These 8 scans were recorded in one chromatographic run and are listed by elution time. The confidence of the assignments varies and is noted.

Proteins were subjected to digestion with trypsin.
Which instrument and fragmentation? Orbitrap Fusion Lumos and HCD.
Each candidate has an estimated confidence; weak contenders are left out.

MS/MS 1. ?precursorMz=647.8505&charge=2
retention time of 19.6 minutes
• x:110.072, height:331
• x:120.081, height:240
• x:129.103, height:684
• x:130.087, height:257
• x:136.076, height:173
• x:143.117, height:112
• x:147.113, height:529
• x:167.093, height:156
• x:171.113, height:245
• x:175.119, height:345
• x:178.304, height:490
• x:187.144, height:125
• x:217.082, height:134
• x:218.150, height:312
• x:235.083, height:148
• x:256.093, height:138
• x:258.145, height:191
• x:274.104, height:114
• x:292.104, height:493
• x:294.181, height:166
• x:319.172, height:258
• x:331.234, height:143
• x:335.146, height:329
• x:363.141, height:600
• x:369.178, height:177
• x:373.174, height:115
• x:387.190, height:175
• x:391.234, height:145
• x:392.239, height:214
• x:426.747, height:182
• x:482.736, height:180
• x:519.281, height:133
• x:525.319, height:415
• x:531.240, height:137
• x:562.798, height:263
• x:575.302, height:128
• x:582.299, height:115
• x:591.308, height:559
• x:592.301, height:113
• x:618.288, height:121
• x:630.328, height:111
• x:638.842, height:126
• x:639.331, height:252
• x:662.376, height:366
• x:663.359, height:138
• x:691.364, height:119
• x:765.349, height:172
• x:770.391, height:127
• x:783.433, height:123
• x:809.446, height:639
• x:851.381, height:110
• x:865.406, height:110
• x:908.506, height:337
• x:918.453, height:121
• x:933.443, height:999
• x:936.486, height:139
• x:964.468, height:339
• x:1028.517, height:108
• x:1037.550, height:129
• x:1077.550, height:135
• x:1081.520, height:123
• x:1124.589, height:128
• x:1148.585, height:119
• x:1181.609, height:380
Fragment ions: 147.113 y1, 218.150 y2, 331.234 y3, 525.319 y4, 662.376 y5, 809.446 y6, 908.506 y7, 1037.550 y8, 519.281 y8++, 1124.589 y9, 562.798 y9++, 1181.609 y10, 591.308 y10++, 171.113 b2, 258.145 b3, 387.190 b4, 770.391 b7, 964.468 b8, 482.736 b8++, 1077.550 b9, 1148.585 b10, 129.103 y1-H2O, 130.087 y1-NH3, 582.299 y10-H2O++, 369.178 b4-H2O, 143.117 a2, 638.842 precursor-H2O++, 639.331 precursor-NH3++, 217.082 SE internal, 256.093 GSE-H2O internal, 274.104 GSE internal, 373.174 GSEV internal, 592.301 FHH[Carbamidomethyl]L internal, 110.072 imm H, 120.081 imm F
What it could be:
1) IGSEVFHH[Carbamidomethyl]LAK, fair, 75%
2) another sequence or form, speculative, 25%
Observed mass: 1293.686 Da

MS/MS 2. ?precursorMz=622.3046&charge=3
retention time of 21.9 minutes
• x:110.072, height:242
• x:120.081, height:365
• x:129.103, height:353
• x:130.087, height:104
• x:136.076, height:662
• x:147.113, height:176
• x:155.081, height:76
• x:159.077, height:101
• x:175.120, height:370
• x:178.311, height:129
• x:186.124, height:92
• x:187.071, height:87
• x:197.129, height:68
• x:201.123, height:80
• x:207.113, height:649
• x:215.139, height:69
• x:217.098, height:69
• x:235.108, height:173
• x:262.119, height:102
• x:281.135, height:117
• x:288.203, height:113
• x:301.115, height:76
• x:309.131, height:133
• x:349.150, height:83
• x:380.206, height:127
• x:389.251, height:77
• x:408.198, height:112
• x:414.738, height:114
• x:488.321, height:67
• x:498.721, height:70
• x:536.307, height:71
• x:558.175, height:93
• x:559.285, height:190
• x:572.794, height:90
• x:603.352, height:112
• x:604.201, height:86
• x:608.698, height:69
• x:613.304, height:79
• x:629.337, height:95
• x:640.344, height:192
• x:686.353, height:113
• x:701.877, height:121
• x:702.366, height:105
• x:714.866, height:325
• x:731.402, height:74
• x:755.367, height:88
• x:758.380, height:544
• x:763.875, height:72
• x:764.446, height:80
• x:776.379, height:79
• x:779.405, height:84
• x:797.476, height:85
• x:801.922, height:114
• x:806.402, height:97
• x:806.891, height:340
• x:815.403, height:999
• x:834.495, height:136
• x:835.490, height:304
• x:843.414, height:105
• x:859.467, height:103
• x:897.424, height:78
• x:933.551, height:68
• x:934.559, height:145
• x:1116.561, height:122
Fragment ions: 175.120 y1, 559.285 y5, 414.738 y7++, 572.794 y10++, 629.337 y11++, 686.353 y12++, 714.866 y13++, 758.380 y14++, 815.403 y15++, 235.108 b2, 349.150 b3, 806.402 y15-H2O++, 806.891 y15-NH3++, 217.098 b2-H2O, 207.113 a2, 155.081 PG internal, 159.077 GT internal, 136.076 imm Y
What it could be:
1) AYNSGNLNSDRIPGTER with an M+1 precursor, firm, 99%
Theoretical neutral mass: 1862.8871 Da | Explained intensity: 48% | Observed mass: 1863.892 Da (M+1 peak)

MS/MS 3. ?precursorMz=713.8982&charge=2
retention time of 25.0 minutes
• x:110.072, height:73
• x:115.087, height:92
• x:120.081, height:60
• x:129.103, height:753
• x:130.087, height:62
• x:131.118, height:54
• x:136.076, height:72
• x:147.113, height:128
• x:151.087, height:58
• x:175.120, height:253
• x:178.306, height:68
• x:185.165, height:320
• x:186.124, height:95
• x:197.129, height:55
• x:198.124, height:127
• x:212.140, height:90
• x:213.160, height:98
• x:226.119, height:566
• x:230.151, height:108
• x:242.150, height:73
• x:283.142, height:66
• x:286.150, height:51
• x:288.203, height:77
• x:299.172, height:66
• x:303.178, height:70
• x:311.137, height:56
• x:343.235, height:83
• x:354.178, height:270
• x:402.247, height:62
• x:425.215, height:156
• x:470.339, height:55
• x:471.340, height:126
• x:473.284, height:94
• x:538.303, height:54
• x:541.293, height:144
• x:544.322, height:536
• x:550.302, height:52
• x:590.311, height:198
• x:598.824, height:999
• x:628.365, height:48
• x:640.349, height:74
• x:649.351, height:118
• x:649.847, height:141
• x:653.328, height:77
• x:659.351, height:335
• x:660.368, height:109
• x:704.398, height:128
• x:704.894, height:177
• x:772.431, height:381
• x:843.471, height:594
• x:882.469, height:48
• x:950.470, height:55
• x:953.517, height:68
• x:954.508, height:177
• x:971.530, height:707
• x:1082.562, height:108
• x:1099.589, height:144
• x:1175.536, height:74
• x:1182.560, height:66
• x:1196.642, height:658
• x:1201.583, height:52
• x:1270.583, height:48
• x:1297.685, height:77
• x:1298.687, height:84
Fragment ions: 175.120 y1, 303.178 y2, 402.247 y3, 473.284 y4, 544.322 y5, 659.351 y6, 772.431 y7, 843.471 y8, 971.530 y9, 1099.589 y10, 550.302 y10++, 1196.642 y11, 598.824 y11++, 1297.685 y12, 649.351 y12++, 230.151 b2, 882.469 b8, 953.517 b9, 286.150 y2-NH3, 954.508 y9-NH3, 1082.562 y10-NH3, 541.293 y10-H2O++, 590.311 y11-NH3++, 640.349 y12-H2O++, 212.140 b2-H2O, 198.124 PQ-CO internal, 226.119 PQ internal, 242.150 AAV internal, 299.172 AVQ internal, 354.178 PQQ internal, 425.215 PQQA internal, 538.303 PQQAL internal, 653.328 PQQALD internal, 649.847 y12++ isotope, 1298.687 y12 isotope
What it could be:
1) KTPQQALDAAVQR with an M+1 precursor, firm, 99%
Theoretical neutral mass: 1424.7736 Da | Explained intensity: 71% | Observed mass: 1425.782 Da (M+1 peak)

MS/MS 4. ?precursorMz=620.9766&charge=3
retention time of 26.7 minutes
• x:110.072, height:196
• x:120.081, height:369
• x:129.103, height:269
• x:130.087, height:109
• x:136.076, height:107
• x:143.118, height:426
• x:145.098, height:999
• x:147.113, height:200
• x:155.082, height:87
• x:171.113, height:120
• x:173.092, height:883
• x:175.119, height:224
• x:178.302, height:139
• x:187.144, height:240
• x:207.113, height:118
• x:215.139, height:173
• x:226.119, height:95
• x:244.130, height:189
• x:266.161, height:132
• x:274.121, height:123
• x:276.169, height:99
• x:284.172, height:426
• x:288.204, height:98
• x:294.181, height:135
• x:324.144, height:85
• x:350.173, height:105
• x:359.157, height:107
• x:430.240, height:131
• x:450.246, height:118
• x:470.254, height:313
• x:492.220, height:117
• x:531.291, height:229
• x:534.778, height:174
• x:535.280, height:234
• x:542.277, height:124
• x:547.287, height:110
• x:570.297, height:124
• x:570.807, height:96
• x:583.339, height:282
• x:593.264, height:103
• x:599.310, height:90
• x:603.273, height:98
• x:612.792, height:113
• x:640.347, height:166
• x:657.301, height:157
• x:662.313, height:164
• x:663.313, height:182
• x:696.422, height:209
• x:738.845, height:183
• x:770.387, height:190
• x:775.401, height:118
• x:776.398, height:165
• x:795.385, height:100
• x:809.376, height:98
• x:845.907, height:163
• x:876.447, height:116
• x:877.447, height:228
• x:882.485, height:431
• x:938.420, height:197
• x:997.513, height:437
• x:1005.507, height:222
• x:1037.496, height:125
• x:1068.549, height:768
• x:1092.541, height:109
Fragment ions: nothing assigned
What it could be: none found
Observed mass: 1859.908 Da

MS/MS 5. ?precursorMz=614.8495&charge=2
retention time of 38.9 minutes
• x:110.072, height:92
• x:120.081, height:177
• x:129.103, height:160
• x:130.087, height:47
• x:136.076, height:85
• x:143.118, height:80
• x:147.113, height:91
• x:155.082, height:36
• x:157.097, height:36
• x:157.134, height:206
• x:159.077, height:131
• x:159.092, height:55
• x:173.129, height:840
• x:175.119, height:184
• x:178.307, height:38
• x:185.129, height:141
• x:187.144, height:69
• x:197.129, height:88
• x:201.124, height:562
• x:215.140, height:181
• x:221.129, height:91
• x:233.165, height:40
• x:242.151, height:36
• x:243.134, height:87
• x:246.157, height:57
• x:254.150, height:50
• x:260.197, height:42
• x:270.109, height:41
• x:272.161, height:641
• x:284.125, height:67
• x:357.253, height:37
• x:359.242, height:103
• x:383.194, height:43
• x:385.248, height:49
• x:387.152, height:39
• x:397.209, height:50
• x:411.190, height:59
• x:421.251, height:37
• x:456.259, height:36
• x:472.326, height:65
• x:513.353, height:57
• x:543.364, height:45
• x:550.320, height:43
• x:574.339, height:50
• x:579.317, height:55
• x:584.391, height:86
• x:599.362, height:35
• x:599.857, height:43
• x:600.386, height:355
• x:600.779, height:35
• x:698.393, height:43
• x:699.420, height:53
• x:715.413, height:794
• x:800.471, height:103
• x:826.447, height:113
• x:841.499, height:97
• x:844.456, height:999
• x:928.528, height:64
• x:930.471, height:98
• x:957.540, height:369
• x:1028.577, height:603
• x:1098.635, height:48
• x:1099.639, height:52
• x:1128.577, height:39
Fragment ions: 175.119 y1, 246.157 y2, 359.242 y3, 472.326 y4, 543.364 y5, 600.386 y6, 715.413 y7, 844.456 y8, 957.540 y9, 1028.577 y10, 201.124 b2, 272.161 b3, 385.248 b4, 826.447 y8-H2O, 254.150 b3-H2O, 173.129 a2, 357.253 a4, 157.134 IA-CO internal, 185.129 IA internal, 215.140 LE-CO internal, 242.151 GAI internal, 243.134 LE internal
What it could be:
1) SIALEN[Deamidated]GAILAR, firm, 99%
Theoretical neutral mass: 1227.6823 Da | Explained intensity: 70% | Observed mass: 1227.684 Da

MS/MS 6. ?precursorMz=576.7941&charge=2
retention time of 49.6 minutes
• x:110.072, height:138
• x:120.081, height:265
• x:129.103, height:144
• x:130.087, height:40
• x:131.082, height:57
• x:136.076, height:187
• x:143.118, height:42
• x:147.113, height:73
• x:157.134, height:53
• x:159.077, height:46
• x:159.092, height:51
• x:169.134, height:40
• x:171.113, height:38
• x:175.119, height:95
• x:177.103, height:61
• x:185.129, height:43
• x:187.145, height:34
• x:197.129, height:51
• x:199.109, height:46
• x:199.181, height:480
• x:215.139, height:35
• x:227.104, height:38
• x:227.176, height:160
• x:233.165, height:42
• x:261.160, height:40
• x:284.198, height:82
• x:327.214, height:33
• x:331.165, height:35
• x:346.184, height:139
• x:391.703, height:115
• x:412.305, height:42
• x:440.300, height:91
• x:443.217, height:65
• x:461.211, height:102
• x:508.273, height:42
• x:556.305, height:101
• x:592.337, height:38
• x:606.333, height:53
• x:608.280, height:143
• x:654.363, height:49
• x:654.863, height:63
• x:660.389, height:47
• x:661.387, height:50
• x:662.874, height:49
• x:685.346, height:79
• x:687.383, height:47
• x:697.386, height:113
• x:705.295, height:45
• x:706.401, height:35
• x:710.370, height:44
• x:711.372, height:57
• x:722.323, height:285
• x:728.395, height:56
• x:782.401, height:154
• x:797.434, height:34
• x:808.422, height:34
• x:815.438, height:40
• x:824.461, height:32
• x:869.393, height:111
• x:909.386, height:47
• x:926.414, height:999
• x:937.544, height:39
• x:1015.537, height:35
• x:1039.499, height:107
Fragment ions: nothing assigned
What it could be: not identified
Observed mass: 1151.574 Da

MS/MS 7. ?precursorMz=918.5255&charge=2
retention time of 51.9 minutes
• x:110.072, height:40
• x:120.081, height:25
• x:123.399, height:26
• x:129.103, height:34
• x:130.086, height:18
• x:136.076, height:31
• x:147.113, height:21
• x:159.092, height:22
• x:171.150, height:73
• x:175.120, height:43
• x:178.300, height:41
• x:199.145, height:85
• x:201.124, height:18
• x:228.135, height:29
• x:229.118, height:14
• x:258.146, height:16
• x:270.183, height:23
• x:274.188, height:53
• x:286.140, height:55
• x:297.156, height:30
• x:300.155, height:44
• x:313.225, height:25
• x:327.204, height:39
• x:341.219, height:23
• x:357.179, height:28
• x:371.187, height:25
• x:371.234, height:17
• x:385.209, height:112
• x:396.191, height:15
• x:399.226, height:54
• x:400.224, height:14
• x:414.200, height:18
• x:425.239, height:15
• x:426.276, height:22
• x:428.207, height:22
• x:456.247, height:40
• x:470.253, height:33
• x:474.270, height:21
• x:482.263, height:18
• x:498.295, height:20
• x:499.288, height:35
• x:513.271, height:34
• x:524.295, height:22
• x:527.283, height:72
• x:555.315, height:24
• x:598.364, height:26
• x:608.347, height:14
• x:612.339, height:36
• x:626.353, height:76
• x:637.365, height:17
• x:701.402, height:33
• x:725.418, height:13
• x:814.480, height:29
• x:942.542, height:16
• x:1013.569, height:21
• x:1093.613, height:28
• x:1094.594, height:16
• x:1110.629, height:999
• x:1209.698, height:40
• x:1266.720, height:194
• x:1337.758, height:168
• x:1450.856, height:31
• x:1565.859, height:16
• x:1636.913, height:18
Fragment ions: 175.120 y1, 274.188 y2, 474.270 y4, 701.402 y6, 814.480 y7, 942.542 y8, 1013.569 y9, 1110.629 y10, 1209.698 y11, 1266.720 y12, 1337.758 y13, 1450.856 y14, 1565.859 y15, 1636.913 y16, 199.145 b2, 270.183 b3, 385.209 b4, 498.295 b5, 626.353 b7, 725.418 b8, 1093.613 y10-NH3, 608.347 b7-H2O, 171.150 a2, 201.124 N[Deamidated]I-CO internal, 228.135 IN internal, 229.118 N[Deamidated]I internal, 286.140 VAN[Deamidated] internal, 297.156 PAQ internal, 300.155 AN[Deamidated]I internal, 341.219 INI internal, 357.179 N[Deamidated]IAG internal, 399.226 VAN[Deamidated]I internal, 637.365 PAQINI internal
What it could be:
1) VVAN[Deamidated]IAGVPAQINIAEVR with an M+1 precursor, good, 90%
Theoretical neutral mass: 1834.0312 Da | Explained intensity: 74% | Observed mass: 1835.036 Da (M+1 peak)

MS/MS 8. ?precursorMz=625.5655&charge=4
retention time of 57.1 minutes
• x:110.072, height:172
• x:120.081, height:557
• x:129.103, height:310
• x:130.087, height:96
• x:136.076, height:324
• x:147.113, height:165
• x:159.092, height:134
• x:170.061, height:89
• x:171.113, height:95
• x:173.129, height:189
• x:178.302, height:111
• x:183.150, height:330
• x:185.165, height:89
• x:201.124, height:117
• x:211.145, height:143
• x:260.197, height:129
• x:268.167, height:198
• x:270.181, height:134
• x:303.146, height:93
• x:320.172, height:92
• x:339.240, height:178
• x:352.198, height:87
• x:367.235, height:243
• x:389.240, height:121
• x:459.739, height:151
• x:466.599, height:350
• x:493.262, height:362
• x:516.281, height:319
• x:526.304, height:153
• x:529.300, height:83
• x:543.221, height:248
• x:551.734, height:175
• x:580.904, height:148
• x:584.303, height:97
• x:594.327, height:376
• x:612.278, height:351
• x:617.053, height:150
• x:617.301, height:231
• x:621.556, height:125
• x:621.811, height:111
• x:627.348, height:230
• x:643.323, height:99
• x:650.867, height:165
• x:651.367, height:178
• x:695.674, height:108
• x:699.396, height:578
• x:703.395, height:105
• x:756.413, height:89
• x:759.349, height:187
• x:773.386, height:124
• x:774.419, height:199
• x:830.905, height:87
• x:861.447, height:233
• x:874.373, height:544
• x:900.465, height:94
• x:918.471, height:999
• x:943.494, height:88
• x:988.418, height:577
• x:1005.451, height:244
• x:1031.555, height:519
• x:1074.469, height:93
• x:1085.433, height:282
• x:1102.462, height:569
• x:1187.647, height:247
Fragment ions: 147.113 y1, 389.240 y3, 526.304 y4, 627.348 y5, 774.419 y6, 861.447 y7, 918.471 y8, 459.739 y8++, 1031.555 y9, 516.281 y9++, 1187.647 y11, 594.327 y11++, 650.867 y12++, 699.396 y13++, 466.599 y13+++, 756.413 y14++, 320.172 b2, 612.278 b4, 759.349 b5, 874.373 b6, 988.418 b7, 1102.462 b8, 551.734 b8++, 129.103 y1-H2O, 130.087 y1-NH3, 900.465 y8-H2O, 303.146 b2-NH3, 1085.433 b8-NH3, 543.221 b8-NH3++, 1074.469 a8, 171.113 LG internal, 183.150 PL-CO internal, 211.145 PL internal, 268.167 PLG internal, 270.181 LGV internal, 367.235 PLGV internal, 110.072 imm H, 120.081 imm F, 136.076 imm Y, 651.367 y12++ isotope
What it could be:
1) YRYEFDNNPLGVIGSFTHVE[Methyl]K, good, 90%
Theoretical neutral mass: 2498.2230 Da | Explained intensity: 77% | Observed mass: 2498.233 Da